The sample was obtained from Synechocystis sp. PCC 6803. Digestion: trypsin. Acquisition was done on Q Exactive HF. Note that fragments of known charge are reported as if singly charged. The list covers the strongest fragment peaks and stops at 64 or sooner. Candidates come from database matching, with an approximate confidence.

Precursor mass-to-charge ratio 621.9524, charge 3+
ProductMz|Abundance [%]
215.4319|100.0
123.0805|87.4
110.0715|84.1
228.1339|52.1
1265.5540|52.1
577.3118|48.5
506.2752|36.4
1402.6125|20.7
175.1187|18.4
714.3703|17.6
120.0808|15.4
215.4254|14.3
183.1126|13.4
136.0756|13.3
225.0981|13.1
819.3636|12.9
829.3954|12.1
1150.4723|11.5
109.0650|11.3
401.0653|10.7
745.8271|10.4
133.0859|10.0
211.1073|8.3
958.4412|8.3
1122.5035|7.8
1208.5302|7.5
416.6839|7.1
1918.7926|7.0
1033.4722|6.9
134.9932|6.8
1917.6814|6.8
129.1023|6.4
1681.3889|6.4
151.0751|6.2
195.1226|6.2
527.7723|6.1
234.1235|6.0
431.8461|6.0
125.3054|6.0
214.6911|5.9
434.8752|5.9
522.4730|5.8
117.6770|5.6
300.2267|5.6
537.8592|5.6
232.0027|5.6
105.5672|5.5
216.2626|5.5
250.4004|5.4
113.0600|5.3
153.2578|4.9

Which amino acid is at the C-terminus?
R (arginine).

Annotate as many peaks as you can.
y1 = 175.1187; y4 = 506.2752; y5 = 577.3118; y6 = 714.3703; y7 = 829.3954; y8 = 958.4412; y10 = 1208.5302; y11 = 1265.5540; y12 = 1402.6125; b2 = 228.1339; b10 = 1150.4723; b2-NH3 = 211.1073; SH internal = 225.0981; H immonium = 110.0715; F immonium = 120.0808; Y immonium = 136.0756

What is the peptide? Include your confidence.
LNFSHGSYEDHATMVR - 0.99

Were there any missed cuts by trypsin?
Missed cleavages: none.

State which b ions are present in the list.
b2 and b10.

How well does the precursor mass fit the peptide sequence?
By calculation the m/z is 621.9529, which means an error of -0.9 ppm.